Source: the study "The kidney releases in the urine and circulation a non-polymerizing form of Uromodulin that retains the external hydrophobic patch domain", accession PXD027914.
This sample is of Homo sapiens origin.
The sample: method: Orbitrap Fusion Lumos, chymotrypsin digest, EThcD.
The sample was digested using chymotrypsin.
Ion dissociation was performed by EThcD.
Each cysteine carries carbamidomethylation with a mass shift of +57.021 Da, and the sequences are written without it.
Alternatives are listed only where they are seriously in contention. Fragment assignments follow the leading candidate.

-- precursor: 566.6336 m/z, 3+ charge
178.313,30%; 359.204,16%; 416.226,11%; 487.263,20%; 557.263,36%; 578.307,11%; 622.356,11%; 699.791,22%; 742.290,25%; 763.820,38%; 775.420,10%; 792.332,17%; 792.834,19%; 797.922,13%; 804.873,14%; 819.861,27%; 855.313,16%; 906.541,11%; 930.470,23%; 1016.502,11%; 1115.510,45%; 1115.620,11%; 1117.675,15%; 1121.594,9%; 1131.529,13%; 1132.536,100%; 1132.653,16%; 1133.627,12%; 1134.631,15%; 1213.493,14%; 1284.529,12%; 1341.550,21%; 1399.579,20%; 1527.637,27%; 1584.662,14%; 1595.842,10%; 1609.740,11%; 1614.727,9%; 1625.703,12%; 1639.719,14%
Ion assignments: z5 578.31, z13++ 797.92, c5 622.36, c9 1121.59, c13++ 775.42, z13+H 1595.84
Best hit: SFLEKDLRDKVNSF (high, 90%)
Mods: none; Molecular formula: C76H120N20O24; Monoisotopic mass: 1696.8784 Da; Intensity explained: 8%; Bonds covered: 4 of 13; Protein: Apolipoprotein A-IV (APOA4, P06727); Position in protein: 341-354; Order taken from the database: F2-K5, D6-D9, K10-S13